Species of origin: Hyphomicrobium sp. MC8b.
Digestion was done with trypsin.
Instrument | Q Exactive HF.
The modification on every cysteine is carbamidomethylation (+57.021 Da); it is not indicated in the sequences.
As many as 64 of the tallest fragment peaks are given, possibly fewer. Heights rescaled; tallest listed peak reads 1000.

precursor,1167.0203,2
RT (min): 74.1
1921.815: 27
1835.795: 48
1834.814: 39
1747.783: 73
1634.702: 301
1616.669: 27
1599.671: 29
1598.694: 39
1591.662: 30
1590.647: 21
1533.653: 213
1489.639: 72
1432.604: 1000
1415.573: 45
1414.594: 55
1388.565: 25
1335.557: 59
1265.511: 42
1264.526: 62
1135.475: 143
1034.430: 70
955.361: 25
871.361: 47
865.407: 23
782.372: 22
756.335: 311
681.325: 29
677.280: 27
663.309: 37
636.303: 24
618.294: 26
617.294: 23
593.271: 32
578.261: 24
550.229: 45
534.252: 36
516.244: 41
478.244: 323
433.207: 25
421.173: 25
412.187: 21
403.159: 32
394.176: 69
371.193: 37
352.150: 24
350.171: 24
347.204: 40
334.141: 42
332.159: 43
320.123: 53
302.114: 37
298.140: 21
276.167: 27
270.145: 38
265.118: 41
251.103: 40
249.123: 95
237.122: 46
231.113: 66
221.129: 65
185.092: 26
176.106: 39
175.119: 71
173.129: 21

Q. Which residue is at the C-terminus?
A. Residue: arginine (R).

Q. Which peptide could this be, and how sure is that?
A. FTYSSLTTPAETYDYDMATR (prob. 99%)

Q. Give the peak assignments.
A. y12 = 1432.604 | y4 = 478.244 | y6 = 756.335 | y14 = 1634.702 | y13 = 1533.653 | y9 = 1135.475 | b2 = 249.123 | y15 = 1747.783 | y1 = 175.119 | y8 = 1034.430 | b3-18 = 394.176 | b2-18 = 231.113 | a2 = 221.129 | y10 = 1264.526 | y11 = 1335.557 | y12-18 = 1414.594 | y7 = 871.361 | internal TY-28 = 237.122 | y12-17 = 1415.573 | internal TYS-18 = 334.141 | internal TY = 265.118 | internal YS = 251.103 | y3 = 347.204 | y16 = 1834.814 | internal TPA = 270.145 | internal TTPA = 371.193 | y5 = 593.271 | b6-18 = 681.325 | internal PAETYD = 677.280 | y2 = 276.167 | internal TYS = 352.150 | b7-18 = 782.372 | internal PAE = 298.140 | b3 = 412.187

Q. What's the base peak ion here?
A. It is y12 at m/z 1432.604: the last 12 residues (PAETYDYDMATR), charge 1+.

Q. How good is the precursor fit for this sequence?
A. A theoretical m/z of 1167.0175 puts the error at +2.4 ppm.